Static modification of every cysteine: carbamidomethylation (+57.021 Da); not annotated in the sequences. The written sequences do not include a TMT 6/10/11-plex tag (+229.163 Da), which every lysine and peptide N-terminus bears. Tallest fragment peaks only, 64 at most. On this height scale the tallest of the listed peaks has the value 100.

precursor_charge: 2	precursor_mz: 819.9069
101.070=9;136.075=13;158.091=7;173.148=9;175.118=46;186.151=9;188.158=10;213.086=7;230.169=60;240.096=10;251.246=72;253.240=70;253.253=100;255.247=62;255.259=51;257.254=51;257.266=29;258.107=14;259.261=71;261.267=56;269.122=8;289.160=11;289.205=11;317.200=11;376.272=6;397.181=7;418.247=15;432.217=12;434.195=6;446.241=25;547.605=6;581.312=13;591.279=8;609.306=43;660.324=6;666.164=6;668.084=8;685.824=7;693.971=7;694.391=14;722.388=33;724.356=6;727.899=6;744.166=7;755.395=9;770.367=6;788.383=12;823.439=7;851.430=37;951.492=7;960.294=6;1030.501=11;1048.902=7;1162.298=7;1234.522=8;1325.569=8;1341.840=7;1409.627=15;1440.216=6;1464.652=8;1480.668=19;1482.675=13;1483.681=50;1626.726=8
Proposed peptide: SEYIEQVEQER
Match confidence: 99%
Molecular formula: C67[13C]4H112N17[15N]O26
Backbone bonds with an ion: 8 of 10
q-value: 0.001
Protein match: Rabphilin-3A (MGAL_10B035325, A0A8B6CJ66)
Location: 62-72
Taxon: Mytilus galloprovincialis
Neutral mass: 1637.799 Da
Residues whose order the peaks leave open: V7-E8, Q9-E10
Peak identities: 175.118 (y1); 432.217 (y3); 660.324 (y5); 788.383 (y6); 1030.501 (y8); 317.200 (b1); 446.241 (b2); 609.306 (b3); 722.388 (b4); 851.430 (b5); 158.091 (y1-17); 770.367 (y6-18); 289.205 (a1); 418.247 (a2); 581.312 (a3); 694.391 (a4); 823.439 (a5); 101.070 (Imm-Q); 136.075 (Imm-Y); 230.169 (whole tag)

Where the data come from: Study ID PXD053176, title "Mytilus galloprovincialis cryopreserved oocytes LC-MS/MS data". Organism: Mytilus galloprovincialis. Protein extraction, acetone precipitation, TCEP reduction, iodoacetamide alkylation, trypsin digestion, TMT10plex labelling, multiplexing and pre-fractionation into 8 fractions; LC-ESI-MS/MS on an LTQ Orbitrap Elite. Recorded for this sample: material: oocytes; multiplexed conditions: seawater control, DMSO 1.5 M, ethylene glycol 1.5 M, each cryoprotectant with flash freezing or monitored slow freezing; fraction: 1. enzyme=trypsin. Data acquired on LTQ Orbitrap Elite.